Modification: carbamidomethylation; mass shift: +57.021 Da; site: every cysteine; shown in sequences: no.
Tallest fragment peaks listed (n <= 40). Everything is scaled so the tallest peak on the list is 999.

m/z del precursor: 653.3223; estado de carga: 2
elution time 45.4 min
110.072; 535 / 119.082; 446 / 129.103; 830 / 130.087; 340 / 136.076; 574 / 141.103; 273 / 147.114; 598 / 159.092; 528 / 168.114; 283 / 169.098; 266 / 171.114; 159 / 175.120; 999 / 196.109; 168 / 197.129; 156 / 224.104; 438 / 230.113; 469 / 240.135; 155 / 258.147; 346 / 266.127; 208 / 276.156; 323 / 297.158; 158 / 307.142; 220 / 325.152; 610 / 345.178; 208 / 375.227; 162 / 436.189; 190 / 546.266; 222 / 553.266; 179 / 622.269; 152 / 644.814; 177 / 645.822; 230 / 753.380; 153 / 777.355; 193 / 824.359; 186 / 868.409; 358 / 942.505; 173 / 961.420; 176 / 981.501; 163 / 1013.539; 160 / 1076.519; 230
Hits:
#1 TQWIDYHQSK | 90%
Molecular formula: C59H84N16O18; Monoisotopic mass: 1304.6149 Da; Intensity explained: 38%; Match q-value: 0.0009; Taxon: Candida albicans; Neutral mass: 1304.630 Da; Order not shown by the fragments: T1-Q2, W3-I4, D5-S9
Peak assignments: y1-H2O at 129.10 | y1 at 147.11 | imm Y at 136.08 | imm H at 110.07 | imm W at 159.09 | b2 at 230.11 | y1-NH3 at 130.09 | y8 at 1076.52 | y3-NH3 at 345.18 | y6 at 777.36 | parent-NH3 2+ at 644.81

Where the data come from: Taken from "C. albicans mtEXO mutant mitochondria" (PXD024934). Sample: Candida albicans. The sample: material: isolated mitochondria; extract: FASP trypsin digest. Enzymatic digestion was performed using trypsin. The measurements used LTQ Orbitrap Elite as the mass spectrometer and HCD for fragmentation.